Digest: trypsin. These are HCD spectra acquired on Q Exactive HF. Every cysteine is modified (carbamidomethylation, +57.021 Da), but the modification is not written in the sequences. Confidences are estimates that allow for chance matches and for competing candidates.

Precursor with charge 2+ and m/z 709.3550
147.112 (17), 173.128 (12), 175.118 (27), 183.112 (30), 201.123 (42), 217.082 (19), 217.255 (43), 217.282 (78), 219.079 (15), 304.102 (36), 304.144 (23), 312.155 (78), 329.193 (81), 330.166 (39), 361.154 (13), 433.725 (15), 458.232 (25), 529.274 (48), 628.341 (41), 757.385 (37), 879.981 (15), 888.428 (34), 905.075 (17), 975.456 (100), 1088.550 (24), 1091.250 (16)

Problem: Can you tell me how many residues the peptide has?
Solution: 13 amino acid residues.

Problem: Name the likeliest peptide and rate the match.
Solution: ISEISMEVAEPGR, almost certain

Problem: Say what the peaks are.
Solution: 175.118 is y1; 329.193 is y3; 458.232 is y4; 529.274 is y5; 628.341 is y6; 757.385 is y7; 888.428 is y8; 975.456 is y9; 1088.550 is y10; 201.123 is b2; 330.166 is b3; 183.112 is b2-H2O; 312.155 is b3-H2O; 173.128 is a2; 217.082 is internal SE; 219.079 is internal SM

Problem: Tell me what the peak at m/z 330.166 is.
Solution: m/z 330.166: b3, the first 3 residues (ISE), charge 1+.